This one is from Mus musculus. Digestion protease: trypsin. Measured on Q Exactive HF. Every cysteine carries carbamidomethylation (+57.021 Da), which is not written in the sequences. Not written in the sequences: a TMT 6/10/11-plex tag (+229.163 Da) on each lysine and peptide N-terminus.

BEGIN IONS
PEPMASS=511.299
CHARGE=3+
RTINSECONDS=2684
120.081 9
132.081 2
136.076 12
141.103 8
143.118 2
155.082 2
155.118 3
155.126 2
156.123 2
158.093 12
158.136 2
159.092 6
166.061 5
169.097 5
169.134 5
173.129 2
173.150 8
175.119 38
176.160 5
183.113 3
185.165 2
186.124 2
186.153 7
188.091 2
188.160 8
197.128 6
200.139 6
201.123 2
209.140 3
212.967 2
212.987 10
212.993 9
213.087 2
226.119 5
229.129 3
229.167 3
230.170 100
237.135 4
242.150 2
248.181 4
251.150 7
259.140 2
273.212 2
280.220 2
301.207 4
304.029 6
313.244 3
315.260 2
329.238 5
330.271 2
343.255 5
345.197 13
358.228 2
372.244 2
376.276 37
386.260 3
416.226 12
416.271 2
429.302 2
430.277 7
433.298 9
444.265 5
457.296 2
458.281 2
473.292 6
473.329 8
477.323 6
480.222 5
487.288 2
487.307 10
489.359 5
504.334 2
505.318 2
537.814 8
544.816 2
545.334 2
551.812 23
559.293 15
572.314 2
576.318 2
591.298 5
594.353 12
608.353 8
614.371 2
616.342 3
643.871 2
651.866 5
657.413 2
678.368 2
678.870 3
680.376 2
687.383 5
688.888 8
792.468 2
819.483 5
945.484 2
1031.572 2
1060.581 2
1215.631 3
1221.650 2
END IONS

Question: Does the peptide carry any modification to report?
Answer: None to report.

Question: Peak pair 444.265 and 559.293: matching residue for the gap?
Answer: gap=115.028; residue=aspartate (D); residue mass=115.027

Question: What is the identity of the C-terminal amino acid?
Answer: Arginine [R].

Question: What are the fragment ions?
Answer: 175.119 (y(1) +R); 430.277 (y(4) +LAA); 616.342 (y(6) +GE); 487.307 (y(7)++ +K); 544.816 (y(8)++ +D); 594.353 (y(9)++ +V); 345.197 (b(1) +D); 444.265 (b(2) +V); 559.293 (b(3) +D); 487.288 (b(5)++ +KG); 551.812 (b(6)++ +E); 608.353 (b(7)++ +L); 643.871 (b(8)++ +A); 158.093 (y(1)-NH3); 229.129 (y(2)-NH3); 416.271 (a(2)); 657.413 (int KGEL); 230.170 (whole tag)

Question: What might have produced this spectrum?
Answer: DVDKGELAAR
Conf.: very high, 99%

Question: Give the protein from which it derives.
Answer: Retinol dehydrogenase 11 (Rdh11, Q9QYF1), residues 71 to 80.

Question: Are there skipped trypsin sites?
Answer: Yes, 1: after K4.

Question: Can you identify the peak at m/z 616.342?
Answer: The ion observed at m/z 616.342 is y(6). It represents the last 6 residues (GELAAR), charge 1+.

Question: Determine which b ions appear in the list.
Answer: b1, b2, b3, b5, b6, b7 and b8.